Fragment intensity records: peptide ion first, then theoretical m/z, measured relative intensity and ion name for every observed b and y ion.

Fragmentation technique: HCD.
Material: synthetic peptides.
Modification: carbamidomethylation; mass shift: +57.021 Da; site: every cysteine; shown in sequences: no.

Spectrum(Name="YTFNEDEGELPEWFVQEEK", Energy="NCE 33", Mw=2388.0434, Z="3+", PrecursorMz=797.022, mass=np.array([147.113, 265.118, 267.132, 276.155, 405.198, 412.187, 483.240, 526.230, 533.257, 596.288, 632.325, 655.272, 770.299, 779.393, 899.342, 956.363, 965.473, 1085.406, 1094.515, 1191.568, 1198.490, 1304.652, 1424.585]), int=np.array([19, 10, 5, 15, 16, 2, 2, 4, 38, 48, 53, 12, 11, 64, 4, 9, 91, 21, 41, 100, 8, 5, 3]), annotation=["y1", "b2", "y4++", "y2", "y3", "b3", "y7++", "b4", "y4", "y9++", "y5", "b5", "b6", "y6", "b7", "b8", "y7", "b9", "y8", "y9", "b10", "y10", "b12"])

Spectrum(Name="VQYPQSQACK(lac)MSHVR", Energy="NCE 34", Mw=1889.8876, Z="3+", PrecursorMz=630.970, mass=np.array([175.119, 228.134, 274.187, 391.198, 411.246, 498.278, 629.319, 638.300, 703.341, 829.435]), int=np.array([61, 100, 12, 19, 16, 23, 26, 12, 8, 22]), annotation=["y1", "b2", "y2", "b3", "y3", "y4", "y5", "y10++", "b6", "y6"])

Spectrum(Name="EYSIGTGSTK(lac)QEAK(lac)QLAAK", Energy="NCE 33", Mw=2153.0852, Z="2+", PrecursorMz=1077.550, mass=np.array([147.113, 218.150, 289.187, 293.113, 380.145, 402.271, 493.229, 530.330, 730.446, 801.483, 930.525, 1058.584, 1258.700, 1359.748, 1446.780, 1503.801, 1604.849, 1661.870]), int=np.array([54, 71, 100, 56, 45, 79, 95, 60, 53, 58, 79, 77, 51, 44, 35, 61, 23, 80]), annotation=["y1", "y2", "y3", "b2", "b3", "y4", "b4", "y5", "y6", "y7", "y8", "y9", "y10", "y11", "y12", "y13", "y14", "y15"])

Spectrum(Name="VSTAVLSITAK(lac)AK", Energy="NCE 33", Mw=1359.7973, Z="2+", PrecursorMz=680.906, mass=np.array([147.113, 187.108, 218.150, 288.155, 359.193, 418.266, 458.261, 489.303, 590.351, 703.435, 790.467, 903.551, 1002.619, 1073.656, 1174.704, 1261.736]), int=np.array([12, 11, 8, 7, 35, 20, 10, 14, 38, 24, 84, 100, 33, 18, 9, 7]), annotation=["y1", "b2", "y2", "b3", "b4", "y3", "b5", "y4", "y5", "y6", "y7", "y8", "y9", "y10", "y11", "y12"])

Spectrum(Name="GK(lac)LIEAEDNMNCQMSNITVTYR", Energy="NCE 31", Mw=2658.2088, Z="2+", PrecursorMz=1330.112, mass=np.array([175.119, 258.145, 338.182, 371.229, 439.230, 484.313, 538.298, 613.356, 639.346, 644.298, 684.393, 743.842, 752.430, 813.435, 866.473, 928.462, 953.505, 1023.938, 1042.505, 1084.546, 1173.546, 1212.604, 1287.589]), int=np.array([21, 55, 21, 78, 100, 13, 30, 4, 59, 1, 8, 1, 10, 4, 9, 1, 29, 1, 4, 14, 8, 10, 1]), annotation=["y1", "b2", "y2", "b3", "y3", "b4", "y4", "b5", "y5", "b11++", "b6", "y12++", "y6", "b7", "y7", "b8", "y8", "y17++", "b9", "y9", "b10", "y10", "b11"])

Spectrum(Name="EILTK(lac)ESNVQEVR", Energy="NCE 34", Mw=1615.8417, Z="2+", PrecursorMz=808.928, mass=np.array([175.119, 243.134, 274.187, 356.218, 403.230, 531.289, 630.357, 744.400, 744.407, 831.432, 960.474, 1160.591, 1261.638, 1374.722]), int=np.array([64, 32, 30, 3, 13, 21, 11, 13, 13, 69, 100, 57, 59, 26]), annotation=["y1", "b2", "y2", "b3", "y3", "y4", "y5", "y6", "y12++", "y7", "y8", "y9", "y10", "y11"])